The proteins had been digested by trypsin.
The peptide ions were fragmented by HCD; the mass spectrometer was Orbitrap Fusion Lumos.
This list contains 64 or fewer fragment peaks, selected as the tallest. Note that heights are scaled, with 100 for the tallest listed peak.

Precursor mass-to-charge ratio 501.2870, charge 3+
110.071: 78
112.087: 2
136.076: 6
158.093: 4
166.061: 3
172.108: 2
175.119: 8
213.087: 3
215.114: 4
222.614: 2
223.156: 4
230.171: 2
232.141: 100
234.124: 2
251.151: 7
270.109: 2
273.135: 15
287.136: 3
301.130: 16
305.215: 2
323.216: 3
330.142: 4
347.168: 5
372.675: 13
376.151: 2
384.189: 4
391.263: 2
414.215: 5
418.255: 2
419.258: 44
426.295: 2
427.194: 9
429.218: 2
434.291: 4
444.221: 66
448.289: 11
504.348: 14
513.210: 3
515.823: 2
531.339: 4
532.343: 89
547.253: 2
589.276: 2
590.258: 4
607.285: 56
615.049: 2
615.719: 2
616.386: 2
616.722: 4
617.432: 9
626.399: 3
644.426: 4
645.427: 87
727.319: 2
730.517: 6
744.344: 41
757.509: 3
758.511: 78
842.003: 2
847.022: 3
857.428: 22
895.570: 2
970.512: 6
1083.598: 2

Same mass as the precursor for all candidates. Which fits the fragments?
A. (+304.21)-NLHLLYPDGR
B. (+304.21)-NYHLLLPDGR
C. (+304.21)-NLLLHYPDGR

Candidate C. How many b and y ions match? 12 for A, 7 for B and 18 for C.

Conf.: 99%
Identified fragments: {"H immonium": 110.071, "R-NH3 immonium": 112.087, "Y immonium": 136.076, "y1-NH3": 158.093, "y1": 175.119, "int. PD": 213.087, "y2-NH3": 215.114, "y4++": 222.614, "int. LH-CO": 223.156, "y2": 232.141, "int. LH": 251.151, "int. PDG": 270.109, "int. HY-CO": 273.135, "int. HY": 301.130, "tag ion": 305.215, "y3-NH3": 330.142, "y3": 347.168, "y6++": 372.675, "int. YPD": 376.151, "a1": 391.263, "int. LHY": 414.215, "b1": 419.258, "y4-NH3": 427.194, "y7++": 429.218, "y4": 444.221, "b5++": 448.289, "a2": 504.348, "int. HYPD": 513.210, "b2": 532.343, "y5-H2O": 589.276, "y5-NH3": 590.258, "y5": 607.285, "a3": 617.432, "b3": 645.427, "y6-NH3": 727.319, "a4": 730.517, "y6": 744.344, "b4": 758.511, "y7": 857.428, "b5": 895.570, "y8": 970.512, "y9": 1083.598}